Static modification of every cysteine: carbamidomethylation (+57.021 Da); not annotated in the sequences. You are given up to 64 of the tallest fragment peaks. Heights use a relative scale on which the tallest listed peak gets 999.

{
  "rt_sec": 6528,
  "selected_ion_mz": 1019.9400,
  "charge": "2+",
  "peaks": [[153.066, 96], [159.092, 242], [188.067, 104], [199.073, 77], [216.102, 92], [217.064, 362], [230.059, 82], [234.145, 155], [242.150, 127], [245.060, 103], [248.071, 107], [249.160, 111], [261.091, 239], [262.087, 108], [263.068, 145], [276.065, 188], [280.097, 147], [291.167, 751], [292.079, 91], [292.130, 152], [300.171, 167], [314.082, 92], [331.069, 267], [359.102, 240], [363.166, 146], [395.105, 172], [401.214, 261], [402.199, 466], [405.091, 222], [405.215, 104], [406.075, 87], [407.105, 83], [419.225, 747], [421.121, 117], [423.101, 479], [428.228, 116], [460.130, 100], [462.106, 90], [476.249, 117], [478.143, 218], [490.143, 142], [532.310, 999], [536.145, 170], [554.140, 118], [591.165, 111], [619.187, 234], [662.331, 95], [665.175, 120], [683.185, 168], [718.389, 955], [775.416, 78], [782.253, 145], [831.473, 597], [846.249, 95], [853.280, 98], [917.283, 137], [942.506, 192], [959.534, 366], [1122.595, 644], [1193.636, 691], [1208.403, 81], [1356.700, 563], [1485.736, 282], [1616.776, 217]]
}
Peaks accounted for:
y2	234.145
y3	291.167
y4	419.225
y5	532.310
y6	718.389
y7	831.473
y8	959.534
y9	1122.595
y10	1193.636
y11	1356.700
y12	1485.736
y13	1616.776
b2	263.068
b3	423.101
b4	554.140
b5	683.185
b6	846.249
b7	917.283
b9	1208.403
y4-H2O	401.214
y4-NH3	402.199
y8-NH3	942.506
b2-CH4SO	199.073
b2-H2O	245.060
b3-CH4SO	359.102
b3-H2O	405.091
b3-NH3	406.075
b4-CH4SO	490.143
b5-CH4SO	619.187
b5-H2O	665.175
b6-CH4SO	782.253
a3	395.105
QL internal	242.150
N[Deamidated]C-CO internal	248.071
ME internal	261.091
N[Deamidated]C internal	276.065
CM internal	292.079
YQ internal	292.130
LW internal	300.171
AYQ internal	363.166
YQL internal	405.215
N[Deamidated]CM internal	407.105
CME internal	421.121
QLW internal	428.228
AYQL internal	476.249
N[Deamidated]CME internal	536.145
Imm-W	159.092
Candidate sequences: {"M[Oxidation]N[Deamidated]CMEYAYQLWLQGSK": 0.99}
PTMs: oxidation on M1 and deamidation on N2; Elemental formula: C89H131N21O28S3; Error: +1.0 ppm; Cleavages seen: 13 of 15; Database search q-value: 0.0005; Observed mass: 2037.865 Da; Residues the ladder does not order: M1-N2, S15-K16

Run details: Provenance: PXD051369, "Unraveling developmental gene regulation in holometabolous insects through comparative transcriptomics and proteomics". Source organism: Bombyx mori. Experimental condition: material: whole animal; time: egg, freshly laid (white); stage: egg. The enzyme used for digestion was trypsin. Which instrument and fragmentation? Orbitrap Exploris 480 and HCD.